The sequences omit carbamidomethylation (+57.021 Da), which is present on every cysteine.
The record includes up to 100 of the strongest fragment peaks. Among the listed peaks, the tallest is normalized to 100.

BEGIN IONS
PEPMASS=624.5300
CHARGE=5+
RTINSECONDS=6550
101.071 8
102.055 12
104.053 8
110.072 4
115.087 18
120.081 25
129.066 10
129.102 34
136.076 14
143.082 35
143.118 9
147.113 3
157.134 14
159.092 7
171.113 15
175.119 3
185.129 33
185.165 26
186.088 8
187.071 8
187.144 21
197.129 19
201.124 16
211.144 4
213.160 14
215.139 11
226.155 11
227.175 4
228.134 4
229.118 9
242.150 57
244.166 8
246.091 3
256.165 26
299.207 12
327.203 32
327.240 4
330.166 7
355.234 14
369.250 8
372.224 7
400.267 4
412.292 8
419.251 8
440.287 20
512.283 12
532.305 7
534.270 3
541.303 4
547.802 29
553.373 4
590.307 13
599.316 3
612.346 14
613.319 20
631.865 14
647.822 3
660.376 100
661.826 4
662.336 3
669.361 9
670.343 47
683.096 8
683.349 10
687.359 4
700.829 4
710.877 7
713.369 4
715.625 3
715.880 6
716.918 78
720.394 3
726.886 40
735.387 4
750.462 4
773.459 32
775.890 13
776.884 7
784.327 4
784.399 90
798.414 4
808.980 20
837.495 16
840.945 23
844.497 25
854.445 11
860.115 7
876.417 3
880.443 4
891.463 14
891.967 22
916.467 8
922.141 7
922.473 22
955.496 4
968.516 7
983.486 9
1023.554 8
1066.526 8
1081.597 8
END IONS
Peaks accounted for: 147.113 (y1); 244.166 (y2); 400.267 (y3); 612.346 (y5); 837.495 (y7); 419.251 (y7++); 1023.554 (y9); 512.283 (y9++); 547.802 (y10++); 613.319 (y11++); 670.343 (y12++); 726.886 (y13++); 784.399 (y14++); 840.945 (y15++); 891.463 (y16++); 955.496 (y17++); 860.115 (y24+++); 922.141 (y26+++); 143.082 (b2); 242.150 (b3); 355.234 (b4); 541.303 (b6); 968.516 (b10); 1081.597 (b11); 669.361 (b14++); 129.102 (y1-H2O); 226.155 (y2-H2O); 661.826 (y12-NH3++); 775.890 (y14-NH3++); 710.877 (b15-H2O++); 115.087 (a2); 327.240 (a4); 330.166 (internal-TLD); 101.071 (Imm-Q); 102.055 (Imm-E); 104.053 (Imm-M); 891.967 (y16++ M+1); 922.473 (y26+++ M+1)
Likeliest peptide: AAVLGEN[+0.9840]GRVLAGQTLDINMAGEPKPDRPK
Chance of being right: 99%
Alternatives: nothing close
Mods: deamidation on N7; Calculated monoisotopic mass: 3117.6241 Da; Precursor mass error: -3.4 ppm; Explained intensity: 45%; Organism: Homo sapiens; Neutral mass: 3117.614 Da; Order not shown by the fragments: G5-E6, N7-V10, A12-G13, G22-E23, P24-K25, P26-D27

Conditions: The sample is from Homo sapiens. Conditions of this sample: strain: K562; material: nuclear fraction; extract: total protein; method: nanoLC-MS/MS Q Exactive Plus, data-dependent. Protease for the digest: trypsin. Precursors were fragmented using HCD.